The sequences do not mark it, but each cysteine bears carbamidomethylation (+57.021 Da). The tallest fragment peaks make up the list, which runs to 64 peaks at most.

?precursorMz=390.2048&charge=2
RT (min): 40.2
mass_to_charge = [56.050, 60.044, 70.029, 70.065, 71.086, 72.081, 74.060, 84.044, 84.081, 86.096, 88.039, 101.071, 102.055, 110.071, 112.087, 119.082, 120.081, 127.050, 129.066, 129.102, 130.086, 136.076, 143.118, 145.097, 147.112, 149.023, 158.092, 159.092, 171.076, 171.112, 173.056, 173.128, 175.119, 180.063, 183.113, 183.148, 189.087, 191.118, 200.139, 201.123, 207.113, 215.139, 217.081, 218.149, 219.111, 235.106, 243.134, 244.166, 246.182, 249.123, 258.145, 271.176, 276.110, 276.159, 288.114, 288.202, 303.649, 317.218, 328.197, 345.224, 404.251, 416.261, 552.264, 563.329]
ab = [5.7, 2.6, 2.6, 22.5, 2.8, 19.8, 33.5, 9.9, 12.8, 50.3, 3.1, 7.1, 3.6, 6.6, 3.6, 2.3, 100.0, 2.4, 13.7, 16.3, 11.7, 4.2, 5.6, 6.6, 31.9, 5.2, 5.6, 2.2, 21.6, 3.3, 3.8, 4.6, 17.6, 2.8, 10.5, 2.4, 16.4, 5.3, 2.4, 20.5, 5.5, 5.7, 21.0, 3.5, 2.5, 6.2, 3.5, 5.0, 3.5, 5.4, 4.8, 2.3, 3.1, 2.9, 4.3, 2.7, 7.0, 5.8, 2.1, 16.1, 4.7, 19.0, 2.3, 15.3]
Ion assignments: {"y1 +R": 175.119, "y2 +L": 288.202, "y3 +G": 345.224, "y4 +A": 416.261, "y5 +F": 563.329, "b2 +TD": 217.081, "y1-NH3": 158.092, "y2-NH3": 271.176, "y3-NH3": 328.197, "a1": 74.060, "a2": 189.087, "int. AG-CO": 101.071, "int. AG": 129.066, "int. GL-CO": 143.118, "int. GL": 171.112, "int. FA-CO": 191.118, "int. FA": 219.111, "L/I immonium": 86.096, "D immonium": 88.039, "R-NH3 immonium": 112.087, "F immonium": 120.081}
Best candidate: TDFAGLR (very high)
Elemental formula: C34H54N10O11; Monoisotopic mass: 778.3974 Da; Error: -3.0 ppm; Intensity explained: 52%; Backbone bonds with an ion: 5 of 6; Observed mass: 778.395 Da

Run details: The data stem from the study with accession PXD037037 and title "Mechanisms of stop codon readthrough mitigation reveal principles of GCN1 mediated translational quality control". The study covers Caenorhabditis elegans and Homo sapiens. The peptides come from proteins digested with trypsin. Note that the data were acquired on Q Exactive HF with HCD fragmentation.